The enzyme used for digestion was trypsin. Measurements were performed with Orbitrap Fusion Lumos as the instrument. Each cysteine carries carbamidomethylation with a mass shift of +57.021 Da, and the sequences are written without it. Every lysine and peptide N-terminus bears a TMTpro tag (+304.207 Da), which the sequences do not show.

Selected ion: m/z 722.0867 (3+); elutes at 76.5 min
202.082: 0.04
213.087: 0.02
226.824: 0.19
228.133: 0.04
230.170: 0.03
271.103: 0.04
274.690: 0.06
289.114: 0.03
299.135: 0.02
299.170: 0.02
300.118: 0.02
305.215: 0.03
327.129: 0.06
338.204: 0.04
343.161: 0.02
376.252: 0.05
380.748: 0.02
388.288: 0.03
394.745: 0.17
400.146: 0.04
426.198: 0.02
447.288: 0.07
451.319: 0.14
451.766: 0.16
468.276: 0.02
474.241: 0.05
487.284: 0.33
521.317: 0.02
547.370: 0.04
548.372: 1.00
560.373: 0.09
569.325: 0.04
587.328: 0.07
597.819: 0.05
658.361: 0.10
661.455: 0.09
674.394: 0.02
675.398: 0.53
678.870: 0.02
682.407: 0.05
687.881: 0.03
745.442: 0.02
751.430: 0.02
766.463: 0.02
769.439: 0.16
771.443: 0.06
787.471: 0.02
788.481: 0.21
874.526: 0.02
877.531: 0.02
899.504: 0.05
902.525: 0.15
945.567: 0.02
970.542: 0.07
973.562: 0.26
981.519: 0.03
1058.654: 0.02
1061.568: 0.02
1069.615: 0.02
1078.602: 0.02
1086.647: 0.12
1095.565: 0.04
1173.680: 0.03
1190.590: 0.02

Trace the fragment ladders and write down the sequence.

For the precursor at m/z 722.0867 in charge state 3+, the neutral mass is 2163.238 Da.

Start at 19.018 (water plus a proton) and follow the y series from the C-terminus:
y1 451.319: +432.301 = K(+304.21)
y2 548.372: +97.053 = P
y3 661.455: +113.083 = L/I
y5 877.531: +216.076 = a gap consistent with D + T, or E + S
y7 1078.602: +201.071 = a gap consistent with N + S
MH+ - last y ion: 1085.64 = a gap of unknown composition

b series from the N-terminal end, starting value H+ (1.007):
b1 376.252: +375.245 = A with the terminal +304.21
b2 447.288: +71.036 = A
b3 560.373: +113.085 = L/I
b4 675.398: +115.025 = D
b5 788.481: +113.083 = L/I
b6 902.525: +114.044 = N
b7 973.562: +71.037 = A
b8 1086.647: +113.085 = L/I
b9 1173.680: +87.033 = S

Across the two ladders, b 1173.680 to the complement of y 877.531: 114.04 = N

That gives AALDLNALSN<216.076>LPK; these steps do not settle the rest. L stands for leucine or isoleucine, which have the same mass.

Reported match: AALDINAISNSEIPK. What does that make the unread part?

SE weighs 216.075, for the gap of 216.076.
Calculated mass 2163.240 Da; observed 2163.238 Da.

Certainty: 99%
Peak annotations: {"y1 +K": 451.32, "y2 +P": 548.37, "y2²⁺": 274.69, "y3 +I": 661.46, "y5 +SE": 877.53, "y7 +SN": 1078.60, "b1 +A": 376.25, "b2 +A": 447.29, "b3 +L": 560.37, "b4 +D": 675.40, "b5 +I": 788.48, "b6 +N": 902.53, "b7 +A": 973.56, "b8 +I": 1086.65, "b9 +S": 1173.68, "y6-H2O²⁺": 487.28, "b8-NH3": 1069.62, "a6": 874.53, "a7": 945.57, "a8": 1058.65, "internal SN": 202.08, "internal IN": 228.13, "internal SNS-H2O": 271.10, "internal SNS": 289.11, "internal INA": 299.17, "internal DIN": 343.16, "cleaved tag": 305.22}
Probable second peptide in the scan: YTISPDNVAQLAIGNQR/3 at m/z 722.06, with y4 474.24, b2 569.33, y5 587.33, y6 658.36, b3 682.41, b4 769.44, y7 771.44, y8 899.50, y9 970.54, b6 981.52, b7 1095.57